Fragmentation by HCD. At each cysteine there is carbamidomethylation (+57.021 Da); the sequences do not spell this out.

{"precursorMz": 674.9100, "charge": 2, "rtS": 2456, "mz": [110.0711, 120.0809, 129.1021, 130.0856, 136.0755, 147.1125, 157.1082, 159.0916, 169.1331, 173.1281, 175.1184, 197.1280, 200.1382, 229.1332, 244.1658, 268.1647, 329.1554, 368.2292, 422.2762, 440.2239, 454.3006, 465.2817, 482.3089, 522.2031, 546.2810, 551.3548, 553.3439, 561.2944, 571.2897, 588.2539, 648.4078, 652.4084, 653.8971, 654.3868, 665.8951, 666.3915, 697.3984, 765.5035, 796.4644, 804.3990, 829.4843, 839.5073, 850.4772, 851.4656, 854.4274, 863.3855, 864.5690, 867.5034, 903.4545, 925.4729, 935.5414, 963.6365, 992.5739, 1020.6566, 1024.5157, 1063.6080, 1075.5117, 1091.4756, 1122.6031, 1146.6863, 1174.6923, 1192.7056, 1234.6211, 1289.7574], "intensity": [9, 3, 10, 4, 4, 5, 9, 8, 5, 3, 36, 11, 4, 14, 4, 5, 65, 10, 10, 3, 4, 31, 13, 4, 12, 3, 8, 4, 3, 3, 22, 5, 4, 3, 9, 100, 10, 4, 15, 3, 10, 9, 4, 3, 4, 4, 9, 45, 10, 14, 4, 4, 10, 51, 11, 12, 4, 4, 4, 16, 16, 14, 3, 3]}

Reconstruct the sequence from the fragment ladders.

The precursor's neutral mass is 1347.805 Da, given m/z 674.9100 and charge 2+.

y series, C-terminal end first, starting from the mass of water plus a proton (19.018):
y1 175.1184: +156.1006 = R
y(n) 482.3089: +307.1905 = unidentified residues
y(n) 553.3439: +71.0350 = A
y(n) 652.4084: +99.0645 = V
y(n) 765.5035: +113.0951 = L/I
y(n) 864.5690: +99.0655 = V
y(n) 963.6365: +99.0675 = V
y(n) 1020.6566: +57.0201 = G
y(n) 1192.7056: +172.0490 = a gap (could be D + G, in either order)
Step from the last y ion to MH+: 156.11 = R

Series: b; read from: N-terminus; start: a proton (1.007):
b(n) 329.1554: +328.1481 = unidentified residues
b(n) 697.3984: +368.2430 = unidentified residues
b(n) 796.4644: +99.0660 = V
b(n) 867.5034: +71.0390 = A
b(n) 1174.6923: +307.1889 = unidentified residues
From: last b ion; to: whole peptide (MH+ - H2O); difference: 156.11 = R

Reading, N- to C-terminus: R(172.0490 Da)GVVLVA(307.1889 Da)R (unresolved stretches are given as masses). Read L as L or I.

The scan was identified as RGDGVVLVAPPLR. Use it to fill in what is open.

- GD: calculated 172.048, observed 172.0490
- PPL: calculated 307.190, observed 307.1889
Its calculated mass is 1347.799 Da, and the precursor gives 1347.805.

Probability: 90%
Ions assigned: 157.11 (y1-H2O), 175.12 (y1), 268.16 (int. VAP), 329.16 (b3), 368.23 (y3-NH3), 465.28 (y4-NH3), 482.31 (y4), 553.34 (y5), 652.41 (y6), 665.90 (prec-H2O(2+)), 666.39 (prec-NH3(2+)), 697.40 (b7), 765.50 (y7), 796.46 (b8), 839.51 (a9), 850.48 (b9-NH3), 864.57 (y8), 867.50 (b9), 963.64 (y9), 1020.66 (y10), 1174.69 (b12), 1192.71 (y12)